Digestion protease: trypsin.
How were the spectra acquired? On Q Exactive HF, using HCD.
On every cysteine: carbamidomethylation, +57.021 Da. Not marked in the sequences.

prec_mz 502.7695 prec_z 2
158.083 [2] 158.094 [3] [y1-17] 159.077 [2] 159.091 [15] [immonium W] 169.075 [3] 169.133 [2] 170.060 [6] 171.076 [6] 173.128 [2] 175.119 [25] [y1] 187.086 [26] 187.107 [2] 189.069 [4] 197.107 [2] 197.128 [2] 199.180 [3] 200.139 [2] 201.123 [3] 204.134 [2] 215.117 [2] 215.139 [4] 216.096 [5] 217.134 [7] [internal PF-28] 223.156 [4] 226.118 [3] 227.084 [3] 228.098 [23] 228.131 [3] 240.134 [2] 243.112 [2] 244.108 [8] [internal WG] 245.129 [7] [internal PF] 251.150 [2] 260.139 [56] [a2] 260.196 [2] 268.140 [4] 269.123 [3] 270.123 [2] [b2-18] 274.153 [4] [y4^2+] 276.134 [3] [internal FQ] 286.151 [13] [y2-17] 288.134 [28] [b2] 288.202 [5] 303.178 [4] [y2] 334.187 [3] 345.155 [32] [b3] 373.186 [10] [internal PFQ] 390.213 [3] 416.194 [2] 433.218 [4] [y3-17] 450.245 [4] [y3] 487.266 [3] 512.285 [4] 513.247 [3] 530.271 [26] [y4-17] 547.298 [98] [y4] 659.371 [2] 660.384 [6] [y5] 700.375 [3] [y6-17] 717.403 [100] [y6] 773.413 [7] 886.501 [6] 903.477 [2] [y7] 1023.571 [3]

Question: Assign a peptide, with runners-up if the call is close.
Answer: TWGIPFQR (99%)

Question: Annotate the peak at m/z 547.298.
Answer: m/z 547.298 corresponds to y4, i.e. the last 4 residues (PFQR), charge 1+.

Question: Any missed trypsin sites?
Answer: None were missed.

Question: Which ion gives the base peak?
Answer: The ion y6 accounts for m/z 717.403: the last 6 residues (GIPFQR), charge 1+.

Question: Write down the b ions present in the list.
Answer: b2 and b3.